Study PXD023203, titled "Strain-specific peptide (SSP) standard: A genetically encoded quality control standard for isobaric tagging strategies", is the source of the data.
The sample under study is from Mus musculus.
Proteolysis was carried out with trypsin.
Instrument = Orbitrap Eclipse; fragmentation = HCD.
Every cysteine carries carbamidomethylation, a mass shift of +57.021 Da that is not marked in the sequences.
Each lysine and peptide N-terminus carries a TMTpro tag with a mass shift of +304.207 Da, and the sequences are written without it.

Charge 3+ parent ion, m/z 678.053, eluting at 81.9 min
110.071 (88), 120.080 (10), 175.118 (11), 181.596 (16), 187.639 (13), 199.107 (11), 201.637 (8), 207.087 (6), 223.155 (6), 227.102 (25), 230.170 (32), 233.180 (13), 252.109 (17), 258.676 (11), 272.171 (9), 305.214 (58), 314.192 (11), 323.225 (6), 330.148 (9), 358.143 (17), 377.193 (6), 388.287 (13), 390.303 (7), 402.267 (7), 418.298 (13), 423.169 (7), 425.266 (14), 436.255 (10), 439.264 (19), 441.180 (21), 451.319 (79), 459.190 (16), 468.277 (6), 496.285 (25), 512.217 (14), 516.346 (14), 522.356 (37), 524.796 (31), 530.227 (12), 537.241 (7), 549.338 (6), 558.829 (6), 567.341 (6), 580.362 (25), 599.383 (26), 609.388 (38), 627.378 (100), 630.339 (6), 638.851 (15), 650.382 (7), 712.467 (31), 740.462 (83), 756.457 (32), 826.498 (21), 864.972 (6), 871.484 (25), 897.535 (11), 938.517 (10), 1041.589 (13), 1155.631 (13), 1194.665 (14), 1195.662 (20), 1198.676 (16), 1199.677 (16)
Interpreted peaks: {"110.071": "immonium H", "120.080": "immonium F", "252.109": "int. HN", "305.214": "intact tag", "402.267": "b1+", "439.264": "b5++", "451.319": "y1+", "496.285": "b6++", "522.356": "y2+", "524.796": "b7++", "599.383": "a3+", "609.388": "y3+", "627.378": "b3+", "630.339": "b9-NH3++", "638.851": "b9++", "712.467": "a4+", "740.462": "b4+", "756.457": "y4+", "871.484": "y5+", "1041.589": "y7+", "1155.631": "y8+"}
Likeliest peptide: PPQLHNGLDFSAK, probability 0.99
PTMs: only the fixed ones
Chemical formula: C80[13C]14H148N20[15N]4O25
Explained intensity: 59%
Protein: Phosphoenolpyruvate carboxykinase, cytosolic [GTP] (Pck1, Q9Z2V4)
Order not fixed by the main ion series: P2-Q3